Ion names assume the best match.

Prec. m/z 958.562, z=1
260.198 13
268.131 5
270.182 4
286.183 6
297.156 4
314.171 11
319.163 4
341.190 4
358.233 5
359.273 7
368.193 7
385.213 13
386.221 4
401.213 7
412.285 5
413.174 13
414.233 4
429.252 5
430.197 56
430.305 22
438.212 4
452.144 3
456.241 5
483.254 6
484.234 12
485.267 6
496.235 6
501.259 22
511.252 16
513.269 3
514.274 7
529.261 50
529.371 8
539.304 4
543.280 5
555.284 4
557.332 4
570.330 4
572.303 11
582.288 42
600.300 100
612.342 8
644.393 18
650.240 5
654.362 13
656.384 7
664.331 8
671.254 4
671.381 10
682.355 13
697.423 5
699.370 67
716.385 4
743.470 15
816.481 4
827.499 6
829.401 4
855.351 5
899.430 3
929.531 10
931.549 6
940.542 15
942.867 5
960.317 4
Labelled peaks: 260.198 [y2] | 359.273 [y3] | 430.305 [y4] | 529.371 [y5] | 644.393 [y6] | 743.470 [y7] | 430.197 [b4] | 529.261 [b5] | 600.300 [b6] | 699.370 [b7] | 413.174 [b4-NH3] | 511.252 [b5-H2O] | 582.288 [b6-H2O] | 682.355 [b7-NH3] | 572.303 [a6] | 671.381 [a7] | 940.542 [p-H2O] | 270.182 [int(VAV)] | 314.171 [int(VDV)] | 385.213 [int(VDVA)] | 386.221 [int(VDVA) 13C]
Candidate: SQVDVAVKI (secure, 99%)
PTMs: none
Formula: C42H75N11O14
Share of listed intensity explained: 67%
Bonds covered: 6 of 8
Observed mass: 957.555 Da

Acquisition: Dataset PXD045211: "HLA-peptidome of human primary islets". Source organism: Homo sapiens. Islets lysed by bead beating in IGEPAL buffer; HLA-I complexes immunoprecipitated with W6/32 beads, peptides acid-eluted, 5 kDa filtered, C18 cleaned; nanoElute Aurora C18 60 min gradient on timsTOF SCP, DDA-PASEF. The sample: material: pancreatic islets; clinical group: non-diabetic donor; treatment: none (untreated); extract: HLA class I-bound peptides (W6/32 immunoprecipitation). Was there a digestion step? No, the peptides were measured without protease treatment. Acquisition was done on timsTOF SCP.